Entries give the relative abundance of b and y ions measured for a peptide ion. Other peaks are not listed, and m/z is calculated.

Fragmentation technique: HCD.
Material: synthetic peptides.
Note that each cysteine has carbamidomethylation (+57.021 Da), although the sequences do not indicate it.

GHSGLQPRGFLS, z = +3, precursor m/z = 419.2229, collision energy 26
- picco 519.2674 int. 100 b10++
- picco 106.0499 int. 65 y1+
- picco 575.8094 int. 47 b11++
- picco 195.0876 int. 43 b2+
- picco 676.3777 int. 13 y6+
- picco 452.2252 int. 12 b5+
- picco 282.1197 int. 9 b3+
- picco 445.7332 int. 6 b9++
- picco 219.1339 int. 4 y2+
- picco 290.6455 int. 4 b6++
- picco 580.2838 int. 4 b6+
- picco 110.0706 int. 3 imm(H)
- picco 339.1411 int. 3 b4+
- picco 1037.5276 int. 3 b10+
- picco 417.2225 int. 1 b8++

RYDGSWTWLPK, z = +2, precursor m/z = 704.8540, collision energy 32
- picco 244.1656 int. 100 y2+
- picco 1165.5425 int. 42 b9+
- picco 1052.4585 int. 31 b8+
- picco 866.3792 int. 26 b7+
- picco 147.1128 int. 13 y1+
- picco 435.1987 int. 12 b3+
- picco 357.2496 int. 8 y3+
- picco 765.3315 int. 6 b6+
- picco 433.6932 int. 2 b7++
- picco 579.2521 int. 2 b5+
- picco 543.3289 int. 1 y4+
- picco 974.5094 int. 1 y8+

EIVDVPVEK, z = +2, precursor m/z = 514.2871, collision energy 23
- picco 686.3719 int. 100 y6+
- picco 472.2766 int. 94 y4+
- picco 785.4404 int. 89 y7+
- picco 393.2238 int. 42 y7++
- picco 243.1339 int. 31 b2+
- picco 571.3450 int. 31 y5+
- picco 147.1128 int. 7 y1+
- picco 276.1554 int. 6 y2+
- picco 342.2024 int. 4 b3+
- picco 457.2293 int. 3 b4+
- picco 286.1761 int. 2 y5++
- picco 375.2238 int. 2 y3+
- picco 449.7658 int. 2 y8++
- picco 556.2977 int. 2 b5+

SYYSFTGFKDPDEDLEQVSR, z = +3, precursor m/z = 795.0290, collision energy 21
- picco 1066.9922 int. 100 y18++
- picco 789.3757 int. 96 y13++
- picco 985.4605 int. 89 y17++
- picco 868.4103 int. 88 y15++
- picco 817.8865 int. 76 y14++
- picco 941.9445 int. 52 y16++
- picco 251.1026 int. 46 b2+
- picco 618.3206 int. 37 y5+
- picco 594.2806 int. 29 y10++
- picco 414.1660 int. 23 b3+
- picco 489.2780 int. 21 y4+
- picco 826.8412 int. 21 b14++
- picco 846.4316 int. 18 y7+
- picco 715.8416 int. 17 y12++
- picco 262.1510 int. 12 y2+
- picco 501.1980 int. 12 b4+
- picco 1196.5259 int. 12 b10+
- picco 361.2194 int. 11 y3+
- picco 769.3277 int. 10 b13++
- picco 883.3832 int. 10 b15++
- picco 975.4742 int. 9 y8+
- picco 1187.5538 int. 9 y10+
- picco 648.2664 int. 8 b5+
- picco 947.9045 int. 8 b16++
- picco 175.1190 int. 7 y1+
- picco 749.3141 int. 7 b6+
- picco 366.2060 int. 4 y6++
- picco 488.2407 int. 4 y8++
- picco 651.7941 int. 4 y11++
- picco 704.8064 int. 3 b12++
- picco 806.3356 int. 3 b7+
- picco 1011.9338 int. 3 b17++
- picco 1302.5808 int. 3 y11+
- picco 1408.6056 int. 3 b12+
- picco 309.6639 int. 2 y5++
- picco 423.7194 int. 2 y7++

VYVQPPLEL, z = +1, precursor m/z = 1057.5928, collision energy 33
- picco 568.3341 int. 100 y5+
- picco 263.1390 int. 14 b2+
- picco 471.2813 int. 13 y4+
- picco 362.2074 int. 3 b3+
- picco 261.1445 int. 2 y2+

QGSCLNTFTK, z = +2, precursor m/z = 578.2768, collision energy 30
- picco 610.3195 int. 100 y5+
- picco 723.4036 int. 66 y6+
- picco 248.1605 int. 56 y2+
- picco 147.1128 int. 37 y1+
- picco 496.2766 int. 35 y4+
- picco 273.1194 int. 30 b3+
- picco 395.2289 int. 29 y3+
- picco 970.4662 int. 28 y8+
- picco 883.4342 int. 24 y7+
- picco 1027.4877 int. 22 y9+
- picco 442.2207 int. 16 y7++
- picco 186.0873 int. 14 b2+
- picco 485.7368 int. 4 y8++

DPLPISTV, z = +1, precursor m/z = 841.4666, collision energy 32
- picco 516.3028 int. 100 y5+
- picco 326.1711 int. 34 b3+
- picco 423.2238 int. 33 b4+
- picco 213.0870 int. 20 b2+
- picco 306.1660 int. 16 y3+
- picco 536.3079 int. 11 b5+
- picco 629.3868 int. 6 y6+
- picco 623.3399 int. 4 b6+
- picco 219.1339 int. 3 y2+
- picco 419.2500 int. 2 y4+
- picco 724.3876 int. 2 b7+

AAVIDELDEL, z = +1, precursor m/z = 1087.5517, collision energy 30
- picco 242.1499 int. 100 b3+
- picco 599.3035 int. 43 b6+
- picco 355.2340 int. 24 b4+
- picco 470.2609 int. 19 b5+
- picco 712.3876 int. 8 b7+
- picco 827.4146 int. 8 b8+
- picco 143.0815 int. 7 b2+
- picco 376.1714 int. 5 y3+
- picco 261.1445 int. 3 y2+
- picco 489.2555 int. 3 y4+